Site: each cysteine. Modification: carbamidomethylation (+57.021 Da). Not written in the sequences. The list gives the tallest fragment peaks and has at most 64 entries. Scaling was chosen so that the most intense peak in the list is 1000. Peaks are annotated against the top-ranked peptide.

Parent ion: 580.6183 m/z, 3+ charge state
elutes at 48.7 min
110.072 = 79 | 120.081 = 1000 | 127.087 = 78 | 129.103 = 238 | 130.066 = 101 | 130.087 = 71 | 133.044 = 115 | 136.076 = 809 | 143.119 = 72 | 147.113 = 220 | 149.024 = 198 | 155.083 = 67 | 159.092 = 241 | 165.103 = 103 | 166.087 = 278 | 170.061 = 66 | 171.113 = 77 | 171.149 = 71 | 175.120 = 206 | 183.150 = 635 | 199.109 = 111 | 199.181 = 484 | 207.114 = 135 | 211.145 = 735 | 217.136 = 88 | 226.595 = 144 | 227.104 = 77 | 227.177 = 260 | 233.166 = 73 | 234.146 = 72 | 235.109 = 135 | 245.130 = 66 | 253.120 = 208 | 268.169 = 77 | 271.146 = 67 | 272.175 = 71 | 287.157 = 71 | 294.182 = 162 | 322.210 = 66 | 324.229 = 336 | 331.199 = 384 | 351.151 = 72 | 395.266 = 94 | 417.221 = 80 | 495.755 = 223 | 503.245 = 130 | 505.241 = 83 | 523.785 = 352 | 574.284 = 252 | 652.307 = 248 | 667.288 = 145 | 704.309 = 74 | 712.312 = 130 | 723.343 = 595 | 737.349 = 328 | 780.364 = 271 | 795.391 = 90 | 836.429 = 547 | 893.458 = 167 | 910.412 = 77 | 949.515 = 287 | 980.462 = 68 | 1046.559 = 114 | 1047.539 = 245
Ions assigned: Imm-F 120.081, y1-H2O 129.103, y1-NH3 130.087, Imm-C(cam) 133.044, Imm-Y 136.076, y1 147.113, a2 199.181, b2 227.177, y2 234.146, y3 331.199, y5 503.245, y6 574.284, y7 737.349
Rank 1: LIEPFCSGVYAGDPSK (high)
Chemical formula: C78H118N18O25S | Monoisotopic mass: 1738.8236 Da | Precursor mass error: +5.4 ppm | Share of listed intensity explained: 33% | Bond coverage: 7 of 15 | Observed mass: 1738.833 Da | Order not shown by the fragments: E3-V9, G12-D13
Likely interfering peptide: IPLIAFSQDR (2+, m/z 580.33): y1 175.120, b2 211.145, b3 324.229, y4 505.241, y5 652.307, y6 723.343, y7 836.429, y8 949.515

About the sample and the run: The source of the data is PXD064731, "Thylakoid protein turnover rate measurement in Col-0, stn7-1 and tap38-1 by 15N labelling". The sample was sourced from Arabidopsis thaliana. Conditions of this sample: strain: Col-0; genotype: wild type; treatment: 15N metabolic labelling. The proteins underwent trypsin digestion. Peptides were fragmented with HCD and the spectra were recorded on Orbitrap Exploris 240.